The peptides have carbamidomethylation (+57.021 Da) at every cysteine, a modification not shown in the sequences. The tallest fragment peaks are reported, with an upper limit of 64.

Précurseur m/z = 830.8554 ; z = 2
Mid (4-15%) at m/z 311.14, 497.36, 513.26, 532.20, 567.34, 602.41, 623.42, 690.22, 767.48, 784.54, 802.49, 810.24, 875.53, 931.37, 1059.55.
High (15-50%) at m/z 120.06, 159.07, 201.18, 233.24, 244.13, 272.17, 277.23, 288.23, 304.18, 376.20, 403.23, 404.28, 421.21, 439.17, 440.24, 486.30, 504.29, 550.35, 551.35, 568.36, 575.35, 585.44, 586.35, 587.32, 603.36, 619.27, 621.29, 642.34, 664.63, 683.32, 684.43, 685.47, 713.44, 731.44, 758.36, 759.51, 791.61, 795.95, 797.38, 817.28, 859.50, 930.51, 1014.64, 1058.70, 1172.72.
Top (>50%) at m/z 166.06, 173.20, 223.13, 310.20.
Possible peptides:
* TVSTDVGAATGDFESGM(ox) (prob. 99%)
Modifications: oxidation on M17 | Monoisotopic mass: 1659.6934 Da | Bonds covered: 11 of 16 | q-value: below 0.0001 | Residues whose order the peaks leave open: T1-V2, T4-D5, G7-A8, G11-F13
What each peak is: 166.06 -> y1; 223.13 -> y2; 310.20 -> y3; 439.17 -> y4; 758.36 -> y7; 859.50 -> y8; 930.51 -> y9; 201.18 -> b2; 288.23 -> b3; 504.29 -> b5; 603.36 -> b6; 731.44 -> b8; 802.49 -> b9; 421.21 -> y4-H2O; 683.32 -> y6-H2O; 486.30 -> b5-H2O; 585.44 -> b6-H2O; 642.34 -> b7-H2O; 713.44 -> b8-H2O; 784.54 -> b9-H2O; 173.20 -> a2; 575.35 -> a6; 875.53 -> a10; 120.06 -> Imm-F; 759.51 -> y7 M+1; 931.37 -> y9 M+1

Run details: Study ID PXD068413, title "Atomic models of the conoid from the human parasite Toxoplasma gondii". The specimen is from Toxoplasma gondii. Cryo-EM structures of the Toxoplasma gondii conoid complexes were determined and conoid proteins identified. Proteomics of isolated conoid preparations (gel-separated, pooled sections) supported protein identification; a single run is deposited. Digestion: trypsin. Which instrument? Orbitrap Eclipse. Expect fragment mass errors of up to 0.5 m/z.